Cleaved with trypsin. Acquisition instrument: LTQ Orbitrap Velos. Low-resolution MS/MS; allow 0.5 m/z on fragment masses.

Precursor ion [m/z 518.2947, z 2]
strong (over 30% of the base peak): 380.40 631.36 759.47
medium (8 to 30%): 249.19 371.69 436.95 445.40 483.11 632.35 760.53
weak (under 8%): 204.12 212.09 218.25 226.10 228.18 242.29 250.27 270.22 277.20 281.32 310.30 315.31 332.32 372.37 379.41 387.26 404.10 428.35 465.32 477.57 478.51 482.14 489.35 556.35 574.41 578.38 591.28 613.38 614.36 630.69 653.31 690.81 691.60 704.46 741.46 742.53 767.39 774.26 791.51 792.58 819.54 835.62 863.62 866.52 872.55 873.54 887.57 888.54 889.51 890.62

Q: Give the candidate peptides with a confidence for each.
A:
1) YLKGELNAK (firm)

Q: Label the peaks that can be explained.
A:
y2: 218.25
y3: 332.32
y4: 445.40
y6: 631.36
y7: 759.47
y7 2+: 380.40
y8 2+: 436.95
b2: 277.20
b5: 591.28
b6: 704.46
b8: 889.51
y5-H2O: 556.35
y6-H2O: 613.38
y7-H2O: 741.46
y7-NH3: 742.53
b3-H2O: 387.26
a2: 249.19
y6 isotope: 632.35
y7 isotope: 760.53